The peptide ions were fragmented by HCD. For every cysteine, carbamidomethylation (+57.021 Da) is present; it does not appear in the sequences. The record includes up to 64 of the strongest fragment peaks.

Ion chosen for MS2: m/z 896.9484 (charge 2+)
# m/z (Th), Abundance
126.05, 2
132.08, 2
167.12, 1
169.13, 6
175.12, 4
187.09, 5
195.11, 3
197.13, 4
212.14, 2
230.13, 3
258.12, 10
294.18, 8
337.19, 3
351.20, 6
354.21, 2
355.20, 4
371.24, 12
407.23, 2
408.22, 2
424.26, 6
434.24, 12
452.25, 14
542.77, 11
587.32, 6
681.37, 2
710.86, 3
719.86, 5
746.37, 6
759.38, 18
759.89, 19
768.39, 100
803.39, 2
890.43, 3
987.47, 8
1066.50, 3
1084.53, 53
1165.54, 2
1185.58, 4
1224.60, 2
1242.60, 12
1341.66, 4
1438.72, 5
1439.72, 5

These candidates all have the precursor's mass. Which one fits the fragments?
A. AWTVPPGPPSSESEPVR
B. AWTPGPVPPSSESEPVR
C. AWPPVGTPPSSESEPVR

Candidate C. Ion matches (b and y): 10 for A, 10 for B and 15 for C.

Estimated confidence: near certain, 99%
Interpreted peaks: y15++ = 768.39, y10 = 1084.53, y15-H2O++ isotope = 759.89, y15-H2O++ = 759.38, internal PPVGT = 452.25, y12 = 1242.60, y3 = 371.24, y10++ = 542.77, b2 = 258.12, internal PPV = 294.18, y9 = 987.47, internal PPVG = 351.20, internal PV-CO = 169.13, y5 = 587.32, y14 isotope = 1439.72, y14++ = 719.86, y14 = 1438.72, y11 = 1185.58, y13 = 1341.66, internal PV = 197.13, y1 = 175.12, internal PVGT = 355.20, a2 = 230.13, y8 = 890.43, y14-H2O++ = 710.86, internal PP = 195.11, y3-NH3 = 354.21, y7 = 803.39, internal PP-CO = 167.12